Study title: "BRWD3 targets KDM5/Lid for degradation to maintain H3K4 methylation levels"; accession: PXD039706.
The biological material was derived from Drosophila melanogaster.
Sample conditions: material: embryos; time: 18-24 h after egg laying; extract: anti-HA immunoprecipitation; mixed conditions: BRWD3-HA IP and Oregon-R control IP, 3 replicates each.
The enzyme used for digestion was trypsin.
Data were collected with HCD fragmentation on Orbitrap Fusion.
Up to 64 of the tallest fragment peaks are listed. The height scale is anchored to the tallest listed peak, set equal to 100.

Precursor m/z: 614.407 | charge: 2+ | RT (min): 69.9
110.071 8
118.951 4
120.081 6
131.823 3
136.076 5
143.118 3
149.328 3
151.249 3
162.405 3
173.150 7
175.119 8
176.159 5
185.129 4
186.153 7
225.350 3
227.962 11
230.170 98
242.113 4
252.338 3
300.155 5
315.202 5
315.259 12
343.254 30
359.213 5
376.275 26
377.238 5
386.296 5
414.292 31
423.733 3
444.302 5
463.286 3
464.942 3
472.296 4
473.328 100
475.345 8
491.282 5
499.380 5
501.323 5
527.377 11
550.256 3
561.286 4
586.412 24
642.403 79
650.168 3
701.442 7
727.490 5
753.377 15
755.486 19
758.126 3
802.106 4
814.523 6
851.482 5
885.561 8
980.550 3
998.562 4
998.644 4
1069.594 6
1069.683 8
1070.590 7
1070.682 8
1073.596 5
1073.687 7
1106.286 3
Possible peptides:
1. [+229.1629]-LALDLPK[+229.1629] | 50%
2. [+229.1629]-LAIDIPK[+229.1629] | 50%
The I/L forms fit the peaks equally well.
Neutral mass: 1226.799 Da
Labelled peaks (first sequence):
473.328 → y2
230.170 → tag ion
642.403 → b4
414.292 → b2
343.254 → b1
376.275 → y1
586.412 → y3
755.486 → b5
315.259 → a1
527.377 → b3
885.561 → y6
701.442 → y4
814.523 → y5
386.296 → a2
300.155 → ALD internal
727.490 → a5
499.380 → a3
185.129 → AL internal